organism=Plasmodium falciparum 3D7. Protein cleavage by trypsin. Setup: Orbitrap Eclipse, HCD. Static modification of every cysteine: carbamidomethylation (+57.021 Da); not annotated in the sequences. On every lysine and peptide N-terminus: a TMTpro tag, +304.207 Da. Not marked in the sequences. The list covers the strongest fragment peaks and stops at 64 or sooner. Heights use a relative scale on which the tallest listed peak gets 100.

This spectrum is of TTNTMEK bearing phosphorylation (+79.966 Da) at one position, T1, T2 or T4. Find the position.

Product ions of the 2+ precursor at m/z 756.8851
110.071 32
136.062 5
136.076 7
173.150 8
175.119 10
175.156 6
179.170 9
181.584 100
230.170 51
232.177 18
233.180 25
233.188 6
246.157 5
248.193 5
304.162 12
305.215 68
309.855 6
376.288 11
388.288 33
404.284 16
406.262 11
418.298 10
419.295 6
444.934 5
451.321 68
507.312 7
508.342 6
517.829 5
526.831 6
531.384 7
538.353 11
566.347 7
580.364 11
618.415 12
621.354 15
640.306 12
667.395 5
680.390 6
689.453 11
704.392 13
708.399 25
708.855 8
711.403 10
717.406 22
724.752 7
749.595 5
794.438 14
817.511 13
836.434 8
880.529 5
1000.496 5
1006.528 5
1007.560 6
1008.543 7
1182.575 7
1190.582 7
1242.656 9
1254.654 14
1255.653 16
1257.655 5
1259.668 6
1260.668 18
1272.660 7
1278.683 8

T4 bears the modification, and the peptide is TTNT(ph)MEK. The assignment to T4 agrees with b2 at 507.312 and b3 at 621.354, while the assignment to T2 does not. Putting the modification on T4 matches b1 at 406.262, b2 at 507.312 and b3 at 621.354; putting it on T1 does not.

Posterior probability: 99%
Fragment matches:
451.321 → y1
580.364 → y2
711.403 → y3
406.262 → b1
507.312 → b2
621.354 → b3
794.438 → y4-H3PO4
704.392 → b4-H3PO4
305.215 → cleaved tag